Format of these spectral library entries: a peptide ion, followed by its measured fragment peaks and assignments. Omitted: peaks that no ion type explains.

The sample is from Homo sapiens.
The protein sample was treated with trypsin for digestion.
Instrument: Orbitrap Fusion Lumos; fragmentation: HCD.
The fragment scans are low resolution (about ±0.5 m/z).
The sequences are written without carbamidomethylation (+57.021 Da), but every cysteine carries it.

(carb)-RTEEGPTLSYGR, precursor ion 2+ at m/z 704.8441
m/z 175.2 intensiteit 2 "y(1)"
m/z 200.2 intensiteit 2 "b(1)"
m/z 559.4 intensiteit 4 "b(4)"
m/z 560.4 intensiteit 1 "b(4) isotope"
m/z 696.4 intensiteit 100 "y(6)"
m/z 850.5 intensiteit 7 "y(8)"
m/z 851.5 intensiteit 1 "y(8) isotope"
m/z 979.5 intensiteit 3 "y(9)"
m/z 1209.6 intensiteit 3 "y(11)"
m/z 1210.6 intensiteit 1 "y(11) isotope"
m/z 1234.6 intensiteit 1 "b(11)"
Estimated probability: 0.85